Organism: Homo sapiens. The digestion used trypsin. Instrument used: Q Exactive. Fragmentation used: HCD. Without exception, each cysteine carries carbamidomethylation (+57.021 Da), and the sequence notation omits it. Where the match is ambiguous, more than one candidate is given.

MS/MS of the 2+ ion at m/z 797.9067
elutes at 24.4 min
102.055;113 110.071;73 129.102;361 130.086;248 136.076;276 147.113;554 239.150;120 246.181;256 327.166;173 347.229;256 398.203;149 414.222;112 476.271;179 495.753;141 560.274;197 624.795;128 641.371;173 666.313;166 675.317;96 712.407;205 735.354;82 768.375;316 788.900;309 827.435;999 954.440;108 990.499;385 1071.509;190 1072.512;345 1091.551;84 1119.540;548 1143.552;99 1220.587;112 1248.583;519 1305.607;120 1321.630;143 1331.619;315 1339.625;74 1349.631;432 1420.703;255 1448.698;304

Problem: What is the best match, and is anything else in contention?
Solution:
1) VRQASVADYEETVK | confident

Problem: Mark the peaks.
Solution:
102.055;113 [E immonium] 110.071;73 [unassigned] 129.102;361 [y1-H2O] 130.086;248 [y1-NH3] 136.076;276 [Y immonium] 147.113;554 [y1] 239.150;120 [b2-NH3] 246.181;256 [y2] 327.166;173 [unassigned] 347.229;256 [y3] 398.203;149 [unassigned] 414.222;112 [b8 2+] 476.271;179 [y4] 495.753;141 [b9 2+] 560.274;197 [b10 2+] 624.795;128 [b11 2+] 641.371;173 [b6] 666.313;166 [b12-H2O 2+] 675.317;96 [b12 2+] 712.407;205 [b7] 735.354;82 [unassigned] 768.375;316 [y6] 788.900;309 [p-H2O 2+] 827.435;999 [b8] 954.440;108 [y8] 990.499;385 [b9] 1071.509;190 [unassigned] 1072.512;345 [unassigned] 1091.551;84 [a10] 1119.540;548 [b10] 1143.552;99 [unassigned] 1220.587;112 [a11] 1248.583;519 [b11] 1305.607;120 [unassigned] 1321.630;143 [y12-H2O] 1331.619;315 [b12-H2O] 1339.625;74 [y12] 1349.631;432 [b12] 1420.703;255 [a13] 1448.698;304 [b13]

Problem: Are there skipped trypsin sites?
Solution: 1 missed: after R2.

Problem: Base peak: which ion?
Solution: The ion b8 gives the peak at m/z 827.435; it corresponds to the first 8 residues (VRQASVAD), charge 1+.

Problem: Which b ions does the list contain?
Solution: b6, b7, b8, b9, b10, b11, b12 and b13.

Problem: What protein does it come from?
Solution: Alpha-aminoadipic semialdehyde dehydrogenase (ALDH7A1, P49419), residues 80 to 93.